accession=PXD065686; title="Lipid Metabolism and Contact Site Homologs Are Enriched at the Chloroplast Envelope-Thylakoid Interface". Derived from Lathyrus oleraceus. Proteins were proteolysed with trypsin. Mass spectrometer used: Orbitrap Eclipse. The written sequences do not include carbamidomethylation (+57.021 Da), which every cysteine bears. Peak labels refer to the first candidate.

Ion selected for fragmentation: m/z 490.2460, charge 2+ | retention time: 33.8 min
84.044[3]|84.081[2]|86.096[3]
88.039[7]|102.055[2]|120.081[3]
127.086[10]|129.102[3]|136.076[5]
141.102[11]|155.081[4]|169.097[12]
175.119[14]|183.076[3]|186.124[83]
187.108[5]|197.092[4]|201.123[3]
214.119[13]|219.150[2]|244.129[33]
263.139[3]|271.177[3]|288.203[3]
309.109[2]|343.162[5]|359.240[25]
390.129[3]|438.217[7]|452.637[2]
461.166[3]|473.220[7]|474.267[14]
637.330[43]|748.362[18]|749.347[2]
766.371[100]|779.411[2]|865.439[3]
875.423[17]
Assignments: 175.12 is y1 +R, 288.20 is y2 +L, 359.24 is y3 +A, 474.27 is y4 +D, 637.33 is y5 +Y, 766.37 is y6 +E, 865.44 is y7 +V, 214.12 is b2 +NV, 343.16 is b3 +E, 271.18 is y2-NH3, 748.36 is y6-H2O, 749.35 is y6-NH3, 197.09 is b2-NH3, 186.12 is a2, 84.04 is imm. E-H2O, 86.10 is imm. L/I, 88.04 is imm. D, 102.06 is imm. E, 136.08 is imm. Y
Peptide matches: {"NVEYDALR": "99%"}
Modifications: none | Elemental formula: C42H66N12O15 | Calculated mass: 978.4771 Da | Source protein: ATP synthase subunit gamma, mitochondrial (KIW84_040333, A0A9D4X9X4) | Location: 193-200